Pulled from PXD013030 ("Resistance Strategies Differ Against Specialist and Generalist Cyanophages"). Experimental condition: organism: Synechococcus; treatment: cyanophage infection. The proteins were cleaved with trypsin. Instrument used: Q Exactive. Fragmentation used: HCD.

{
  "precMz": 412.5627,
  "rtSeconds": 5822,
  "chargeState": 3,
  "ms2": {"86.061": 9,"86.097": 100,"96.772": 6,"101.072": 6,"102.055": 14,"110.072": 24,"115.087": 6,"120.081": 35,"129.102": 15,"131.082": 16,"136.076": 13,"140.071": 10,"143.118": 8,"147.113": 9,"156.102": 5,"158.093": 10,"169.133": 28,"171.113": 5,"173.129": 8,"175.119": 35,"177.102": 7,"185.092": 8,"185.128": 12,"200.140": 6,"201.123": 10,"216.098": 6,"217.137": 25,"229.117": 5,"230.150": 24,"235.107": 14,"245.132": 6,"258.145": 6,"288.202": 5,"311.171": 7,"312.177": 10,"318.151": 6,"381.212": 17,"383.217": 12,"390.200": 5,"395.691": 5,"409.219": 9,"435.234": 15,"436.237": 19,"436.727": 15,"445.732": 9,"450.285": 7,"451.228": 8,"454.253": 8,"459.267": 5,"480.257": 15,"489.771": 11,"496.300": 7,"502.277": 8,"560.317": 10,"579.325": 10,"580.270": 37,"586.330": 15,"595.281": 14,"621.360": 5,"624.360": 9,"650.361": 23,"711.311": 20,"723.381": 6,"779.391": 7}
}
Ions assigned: 86.097 immonium L/I; 102.055 immonium E; 120.081 immonium F; 131.082 a1; 158.093 y1-NH3; 175.119 y1; 216.098 int(AGS); 230.150 a2; 258.145 b2; 311.171 b3-H2O; 450.285 y3; 454.253 y8++; 489.771 y9++; 579.325 y4; 650.361 y5
Peptide: (+57.02)-TVAGSIAEFKR
Match probability: 40%